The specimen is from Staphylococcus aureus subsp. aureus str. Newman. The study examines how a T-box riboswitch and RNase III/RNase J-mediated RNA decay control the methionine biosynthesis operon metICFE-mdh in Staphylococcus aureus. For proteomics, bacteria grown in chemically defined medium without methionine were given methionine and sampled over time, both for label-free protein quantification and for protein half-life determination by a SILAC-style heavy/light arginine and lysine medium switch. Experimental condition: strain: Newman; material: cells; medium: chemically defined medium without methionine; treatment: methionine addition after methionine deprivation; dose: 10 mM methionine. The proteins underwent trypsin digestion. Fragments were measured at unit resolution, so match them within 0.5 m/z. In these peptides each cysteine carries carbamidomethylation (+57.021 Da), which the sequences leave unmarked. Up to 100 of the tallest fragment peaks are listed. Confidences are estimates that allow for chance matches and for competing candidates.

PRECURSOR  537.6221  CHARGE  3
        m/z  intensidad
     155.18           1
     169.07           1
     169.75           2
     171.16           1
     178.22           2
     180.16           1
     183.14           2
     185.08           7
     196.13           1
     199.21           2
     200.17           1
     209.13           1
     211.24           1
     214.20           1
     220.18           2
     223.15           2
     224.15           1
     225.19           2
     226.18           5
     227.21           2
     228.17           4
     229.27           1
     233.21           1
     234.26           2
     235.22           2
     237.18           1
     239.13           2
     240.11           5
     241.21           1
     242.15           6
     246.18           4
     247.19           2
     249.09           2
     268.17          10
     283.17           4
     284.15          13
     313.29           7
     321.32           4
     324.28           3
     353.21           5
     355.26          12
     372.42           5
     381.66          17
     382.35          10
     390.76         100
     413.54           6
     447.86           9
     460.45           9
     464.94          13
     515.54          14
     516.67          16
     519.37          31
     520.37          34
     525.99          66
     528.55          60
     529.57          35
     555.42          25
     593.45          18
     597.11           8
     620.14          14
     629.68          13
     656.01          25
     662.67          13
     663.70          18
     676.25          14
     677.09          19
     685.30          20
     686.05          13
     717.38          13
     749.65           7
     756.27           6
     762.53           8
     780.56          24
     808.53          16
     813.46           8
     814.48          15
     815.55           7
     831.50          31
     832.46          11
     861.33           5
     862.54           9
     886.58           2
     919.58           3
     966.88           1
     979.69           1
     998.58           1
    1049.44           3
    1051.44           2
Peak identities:
- 185.08: y1
- 284.15: y2
- 355.26: y3
- 555.42: y5
- 780.56: y7
- 390.76: y7++
- 447.86: y8++
- 685.30: y13++
- 749.65: y14++
- 242.15: b2
- 313.29: b3
- 460.45: b4
- 717.38: b7
- 831.50: b8
- 464.94: b9++
- 528.55: b10++
- 762.53: y7-H2O
- 225.19: b2-NH3
- 813.46: b8-H2O
- 814.48: b8-NH3
- 620.14: b12-H2O++
- 815.55: b8-NH3 iso1
- 832.46: b8 iso1
Proposed peptide: LQAFADANPQSIAVR(+10.01), probability 0.99
Formula: C64[13C]6H113N17[15N]4O22 | Share of listed intensity explained: 46% | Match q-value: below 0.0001 | Source protein: D-alanine--D-alanyl carrier protein ligase (dltA, A6QFE3) | Residues: 8-22 | Species: Staphylococcus aureus | Residues whose order the peaks leave open: A5-A7, S11-I12